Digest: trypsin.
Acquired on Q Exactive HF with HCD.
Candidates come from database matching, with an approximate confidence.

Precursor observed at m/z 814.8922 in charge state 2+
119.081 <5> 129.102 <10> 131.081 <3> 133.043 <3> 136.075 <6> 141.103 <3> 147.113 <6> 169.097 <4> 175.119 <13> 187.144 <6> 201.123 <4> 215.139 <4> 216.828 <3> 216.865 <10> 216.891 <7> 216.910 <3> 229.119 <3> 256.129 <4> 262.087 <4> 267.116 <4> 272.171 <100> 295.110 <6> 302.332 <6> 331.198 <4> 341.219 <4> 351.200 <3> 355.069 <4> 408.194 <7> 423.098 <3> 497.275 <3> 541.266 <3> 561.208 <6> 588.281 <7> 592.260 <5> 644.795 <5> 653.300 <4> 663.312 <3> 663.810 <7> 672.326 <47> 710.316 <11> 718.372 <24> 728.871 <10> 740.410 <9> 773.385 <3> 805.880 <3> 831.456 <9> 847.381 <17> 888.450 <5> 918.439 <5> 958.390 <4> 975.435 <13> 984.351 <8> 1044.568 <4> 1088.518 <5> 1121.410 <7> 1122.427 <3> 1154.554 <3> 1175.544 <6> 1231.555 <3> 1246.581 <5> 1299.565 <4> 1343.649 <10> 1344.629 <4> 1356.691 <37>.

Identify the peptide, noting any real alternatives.
GDIPASIQHGSYNNR [firm]

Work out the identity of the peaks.
imm Y (136.075), y1 (175.119), int. PAS (256.129), int. PASIQ (497.275), b6 (541.266), y10++ (588.281), y5 (653.300), y12-H2O++ (663.312), y12-NH3++ (663.810), y12++ (672.326), y6 (710.316), y13++ (728.871), precursor-H2O++ (805.880), y7 (847.381), y8 (975.435), y9 (1088.518), y10 (1175.544), y11 (1246.581), y12 (1343.649)

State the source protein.
Pacrg/ E04F6.2 like protein (QR46_3217, A0A132NRY7), residues 61 to 75.

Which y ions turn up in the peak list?
y1, y5, y6, y7, y8, y9, y10, y11, y12 and y13.

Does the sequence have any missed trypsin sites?
No site was missed.

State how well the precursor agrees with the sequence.
Using the theoretical m/z of 814.8924, one obtains an error of -0.3 ppm.